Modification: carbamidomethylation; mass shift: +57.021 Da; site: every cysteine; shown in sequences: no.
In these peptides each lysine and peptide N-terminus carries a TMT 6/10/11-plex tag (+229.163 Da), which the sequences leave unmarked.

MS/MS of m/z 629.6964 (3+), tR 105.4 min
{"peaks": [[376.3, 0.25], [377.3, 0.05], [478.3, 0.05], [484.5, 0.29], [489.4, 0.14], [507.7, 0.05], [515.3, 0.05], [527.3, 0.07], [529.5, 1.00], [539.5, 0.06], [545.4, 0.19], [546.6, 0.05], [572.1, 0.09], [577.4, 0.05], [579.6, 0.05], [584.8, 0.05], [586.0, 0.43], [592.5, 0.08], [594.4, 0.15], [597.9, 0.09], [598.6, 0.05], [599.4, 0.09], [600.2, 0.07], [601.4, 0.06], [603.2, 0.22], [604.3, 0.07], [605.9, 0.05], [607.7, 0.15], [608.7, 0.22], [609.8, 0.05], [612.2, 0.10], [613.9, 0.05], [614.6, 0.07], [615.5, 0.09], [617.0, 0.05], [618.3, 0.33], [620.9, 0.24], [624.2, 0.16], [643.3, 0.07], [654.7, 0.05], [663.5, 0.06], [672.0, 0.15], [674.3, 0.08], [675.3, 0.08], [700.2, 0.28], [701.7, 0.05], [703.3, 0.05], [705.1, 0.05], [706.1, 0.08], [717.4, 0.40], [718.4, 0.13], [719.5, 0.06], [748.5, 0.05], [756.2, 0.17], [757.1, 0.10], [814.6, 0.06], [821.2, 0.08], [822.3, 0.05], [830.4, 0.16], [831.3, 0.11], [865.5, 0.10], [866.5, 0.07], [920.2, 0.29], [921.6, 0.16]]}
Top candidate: VTN(+0.98)EFVHINNLK
Match confidence: firm, 98%
Alternative assignments: none
Modified residues: deamidation on N3
Formula: C80[13C]8H141N19[15N]2O24
Precursor mass error: +0.3 ppm
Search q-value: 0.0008
Observed mass: 1886.067 Da
Fragment ions:
| m/z | ion |
|---|---|
| 376.3 | y1 |
| 377.3 | y1 13C |
| 484.5 | y6^2+ |
| 489.4 | y2 |
| 527.3 | b3-H2O |
| 529.5 | b7^2+ |
| 545.4 | b3 |
| 546.6 | b3 13C |
| 586.0 | b8^2+ |
| 603.2 | y3 |
| 604.3 | y3 13C |
| 607.7 | y8^2+ |
| 672.0 | y9^2+ |
| 674.3 | b4 |
| 717.4 | y4 |
| 718.4 | y4 13C |
| 821.2 | b5 |
| 822.3 | b5 13C |
| 830.4 | y5 |
| 831.3 | y5 13C |

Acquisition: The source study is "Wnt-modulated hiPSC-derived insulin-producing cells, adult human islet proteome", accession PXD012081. The analysed material came from Homo sapiens. The sample: run type: fraction series; material: hiPSC-derived pancreatic endocrine cells and adult pancreatic islets (mixed in TMT pool); extract: basic pH reversed-phase peptide fraction. The digestion used trypsin. Instrument used: Orbitrap Fusion. Fragmentation used: CID. The fragment scans are low resolution (about ±0.5 m/z).